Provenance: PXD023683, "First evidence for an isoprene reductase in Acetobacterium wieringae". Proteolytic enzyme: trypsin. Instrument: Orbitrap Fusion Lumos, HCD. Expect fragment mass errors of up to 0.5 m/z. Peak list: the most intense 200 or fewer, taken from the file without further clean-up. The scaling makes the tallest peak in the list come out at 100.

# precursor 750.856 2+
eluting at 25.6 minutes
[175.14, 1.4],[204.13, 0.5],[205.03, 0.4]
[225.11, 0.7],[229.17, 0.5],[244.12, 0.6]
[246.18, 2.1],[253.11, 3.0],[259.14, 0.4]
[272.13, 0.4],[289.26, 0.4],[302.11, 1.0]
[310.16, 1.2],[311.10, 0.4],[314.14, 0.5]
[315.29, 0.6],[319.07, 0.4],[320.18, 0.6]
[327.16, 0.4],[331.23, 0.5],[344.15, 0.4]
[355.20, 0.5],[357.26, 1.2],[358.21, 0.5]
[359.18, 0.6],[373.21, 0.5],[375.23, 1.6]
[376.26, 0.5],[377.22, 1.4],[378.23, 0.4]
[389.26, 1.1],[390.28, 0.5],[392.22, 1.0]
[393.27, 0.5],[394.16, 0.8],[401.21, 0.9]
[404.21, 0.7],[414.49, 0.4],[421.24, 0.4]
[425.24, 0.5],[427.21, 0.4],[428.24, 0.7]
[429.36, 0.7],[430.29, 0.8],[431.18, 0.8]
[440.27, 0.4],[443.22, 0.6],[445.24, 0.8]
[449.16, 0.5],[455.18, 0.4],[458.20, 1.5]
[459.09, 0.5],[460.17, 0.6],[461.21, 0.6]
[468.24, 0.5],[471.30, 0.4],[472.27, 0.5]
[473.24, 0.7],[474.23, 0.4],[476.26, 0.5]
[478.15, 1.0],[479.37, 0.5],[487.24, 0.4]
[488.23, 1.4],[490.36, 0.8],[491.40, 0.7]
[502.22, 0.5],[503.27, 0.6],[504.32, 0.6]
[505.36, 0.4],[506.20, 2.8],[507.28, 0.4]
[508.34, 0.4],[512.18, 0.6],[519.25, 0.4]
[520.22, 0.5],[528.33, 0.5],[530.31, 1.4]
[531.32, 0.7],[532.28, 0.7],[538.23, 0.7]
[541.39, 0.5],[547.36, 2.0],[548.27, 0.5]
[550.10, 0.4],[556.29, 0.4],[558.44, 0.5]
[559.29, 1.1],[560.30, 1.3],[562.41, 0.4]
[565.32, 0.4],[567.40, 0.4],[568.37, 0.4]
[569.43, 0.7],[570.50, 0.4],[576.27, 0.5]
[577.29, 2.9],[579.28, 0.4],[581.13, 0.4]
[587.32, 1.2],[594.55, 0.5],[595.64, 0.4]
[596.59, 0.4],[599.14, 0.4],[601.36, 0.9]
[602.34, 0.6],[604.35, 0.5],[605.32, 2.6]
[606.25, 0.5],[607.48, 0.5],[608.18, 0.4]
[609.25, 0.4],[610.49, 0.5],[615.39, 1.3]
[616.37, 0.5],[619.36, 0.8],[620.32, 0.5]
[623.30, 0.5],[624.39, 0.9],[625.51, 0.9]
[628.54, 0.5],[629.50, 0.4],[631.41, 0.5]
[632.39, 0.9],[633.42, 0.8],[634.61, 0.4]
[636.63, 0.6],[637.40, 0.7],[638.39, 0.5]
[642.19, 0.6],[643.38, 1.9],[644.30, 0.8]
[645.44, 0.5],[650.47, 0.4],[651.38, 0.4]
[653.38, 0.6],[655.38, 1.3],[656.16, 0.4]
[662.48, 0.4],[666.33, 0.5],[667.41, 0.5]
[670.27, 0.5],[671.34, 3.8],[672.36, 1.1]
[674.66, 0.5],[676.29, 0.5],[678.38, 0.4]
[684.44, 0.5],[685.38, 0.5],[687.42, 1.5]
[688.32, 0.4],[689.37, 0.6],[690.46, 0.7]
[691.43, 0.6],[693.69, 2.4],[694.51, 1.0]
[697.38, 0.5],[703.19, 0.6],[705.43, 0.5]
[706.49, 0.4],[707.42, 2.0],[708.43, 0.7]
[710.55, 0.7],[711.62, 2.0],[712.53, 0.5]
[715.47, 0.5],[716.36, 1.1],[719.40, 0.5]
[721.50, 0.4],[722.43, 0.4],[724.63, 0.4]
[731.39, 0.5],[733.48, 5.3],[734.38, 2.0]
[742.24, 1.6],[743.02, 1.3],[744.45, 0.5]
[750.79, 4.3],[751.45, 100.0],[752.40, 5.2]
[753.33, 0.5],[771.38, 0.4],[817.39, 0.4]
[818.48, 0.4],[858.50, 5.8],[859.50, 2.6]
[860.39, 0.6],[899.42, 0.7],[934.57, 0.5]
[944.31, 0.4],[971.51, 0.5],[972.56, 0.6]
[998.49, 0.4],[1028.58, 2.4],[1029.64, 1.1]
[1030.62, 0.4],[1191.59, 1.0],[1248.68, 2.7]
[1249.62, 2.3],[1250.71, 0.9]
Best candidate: DHGYGIPEKDVDR - 99%
PTMs: none
Formula: C64H97N19O23
Calculated monoisotopic mass: 1499.7005 Da
Intensity explained: 14%
Bonds covered: 10 of 12
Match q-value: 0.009
Stretches of unproven order: P7-E8, V11-D12
Fragment matches: 175.14: y1, 225.11: a2, 253.11: b2, 272.13: y2-H2O, 310.16: b3, 389.26: y3, 445.24: a4, 455.18: b4-H2O, 473.24: b4, 487.24: y4-NH3, 502.22: a5, 504.32: y4, 512.18: b5-H2O, 530.31: b5, 632.39: y5, 643.38: b6, 644.30: b6 M+1, 693.69: y12 2+, 744.45: y6-NH3, 858.50: y7, 859.50: y7 M+1, 971.51: y8, 1028.58: y9, 1029.64: y9 M+1, 1191.59: y10, 1248.68: y11, 1249.62: y11 M+1